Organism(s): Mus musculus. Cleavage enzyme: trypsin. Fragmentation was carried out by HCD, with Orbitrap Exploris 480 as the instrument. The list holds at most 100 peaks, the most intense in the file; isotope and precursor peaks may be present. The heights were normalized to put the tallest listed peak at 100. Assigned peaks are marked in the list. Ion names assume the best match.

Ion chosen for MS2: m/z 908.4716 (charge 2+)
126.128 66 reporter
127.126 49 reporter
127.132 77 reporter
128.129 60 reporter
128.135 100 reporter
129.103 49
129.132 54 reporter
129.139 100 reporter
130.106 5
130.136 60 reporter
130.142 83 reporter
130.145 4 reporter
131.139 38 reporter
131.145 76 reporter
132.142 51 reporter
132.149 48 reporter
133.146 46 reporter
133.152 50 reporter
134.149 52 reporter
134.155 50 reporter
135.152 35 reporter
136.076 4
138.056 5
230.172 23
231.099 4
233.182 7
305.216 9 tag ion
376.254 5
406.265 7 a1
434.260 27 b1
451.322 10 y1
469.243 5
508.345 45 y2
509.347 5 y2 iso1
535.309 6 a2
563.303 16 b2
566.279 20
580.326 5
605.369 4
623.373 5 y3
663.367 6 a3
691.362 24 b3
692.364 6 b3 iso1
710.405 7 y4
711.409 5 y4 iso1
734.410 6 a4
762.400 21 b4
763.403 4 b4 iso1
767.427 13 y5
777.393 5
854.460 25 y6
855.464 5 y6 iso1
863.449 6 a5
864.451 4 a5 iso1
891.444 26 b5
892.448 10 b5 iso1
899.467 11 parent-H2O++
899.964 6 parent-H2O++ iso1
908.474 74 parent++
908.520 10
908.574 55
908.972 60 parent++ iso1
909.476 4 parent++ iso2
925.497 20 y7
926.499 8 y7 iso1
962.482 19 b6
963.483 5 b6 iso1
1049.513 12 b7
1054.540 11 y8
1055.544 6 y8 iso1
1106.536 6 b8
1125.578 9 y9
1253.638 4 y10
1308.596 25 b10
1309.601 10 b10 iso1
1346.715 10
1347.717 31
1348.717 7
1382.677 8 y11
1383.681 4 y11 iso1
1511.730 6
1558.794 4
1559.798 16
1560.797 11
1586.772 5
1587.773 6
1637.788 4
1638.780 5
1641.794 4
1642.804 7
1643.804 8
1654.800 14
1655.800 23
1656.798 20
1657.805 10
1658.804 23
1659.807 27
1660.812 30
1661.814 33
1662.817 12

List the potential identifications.
[TMTpro]-EEQAEASGSDGK[TMTpro]
Chance of being right: 0.99

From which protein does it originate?
Serine/threonine-protein phosphatase 6 regulatory subunit 2 (Ppp6r2, Q8R3Q2), residues 405 to 416.